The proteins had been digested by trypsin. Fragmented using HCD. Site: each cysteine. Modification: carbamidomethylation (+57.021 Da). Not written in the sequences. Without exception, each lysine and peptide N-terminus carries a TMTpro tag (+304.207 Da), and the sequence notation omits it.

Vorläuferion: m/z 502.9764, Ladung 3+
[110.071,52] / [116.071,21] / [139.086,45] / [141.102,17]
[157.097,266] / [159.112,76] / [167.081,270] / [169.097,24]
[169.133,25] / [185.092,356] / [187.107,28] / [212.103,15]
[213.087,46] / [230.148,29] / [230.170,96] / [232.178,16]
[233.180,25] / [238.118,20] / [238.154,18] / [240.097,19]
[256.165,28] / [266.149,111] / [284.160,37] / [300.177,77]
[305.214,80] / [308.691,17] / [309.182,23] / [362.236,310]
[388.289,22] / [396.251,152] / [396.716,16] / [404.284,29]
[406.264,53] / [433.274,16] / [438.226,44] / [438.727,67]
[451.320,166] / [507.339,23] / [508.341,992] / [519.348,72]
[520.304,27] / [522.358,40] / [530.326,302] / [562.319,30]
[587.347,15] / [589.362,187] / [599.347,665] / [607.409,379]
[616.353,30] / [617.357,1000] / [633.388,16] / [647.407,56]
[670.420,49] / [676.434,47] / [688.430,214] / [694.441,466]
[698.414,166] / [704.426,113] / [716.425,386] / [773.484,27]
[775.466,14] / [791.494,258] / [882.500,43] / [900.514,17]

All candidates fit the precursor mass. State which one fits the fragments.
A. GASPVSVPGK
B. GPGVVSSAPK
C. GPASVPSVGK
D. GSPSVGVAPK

C (GPASVPSVGK). In terms of matched b and y ions, the counts are 9 for A, 2 for B, 11 for C and 2 for D.

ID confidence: confident, 99%
Fragment matches:
| m/z | ion |
|---|---|
| 141.10 | internal PA-CO |
| 157.10 | internal VG |
| 159.11 | internal SV-CO |
| 167.08 | internal PS-H2O |
| 169.10 | internal PA |
| 185.09 | internal PS |
| 187.11 | internal SV |
| 266.15 | internal SVP-H2O |
| 284.16 | internal SVP |
| 305.21 | cleaved tag |
| 362.24 | b1 |
| 396.25 | y5 2+ |
| 451.32 | y1 |
| 508.34 | y2 |
| 530.33 | b3 |
| 589.36 | a4 |
| 599.35 | b4-H2O |
| 607.41 | y3 |
| 617.36 | b4 |
| 676.43 | y4-H2O |
| 688.43 | a5 |
| 694.44 | y4 |
| 698.41 | b5-H2O |
| 716.43 | b5 |
| 773.48 | y5-H2O |
| 791.49 | y5 |
| 882.50 | b7-H2O |
| 900.51 | b7 |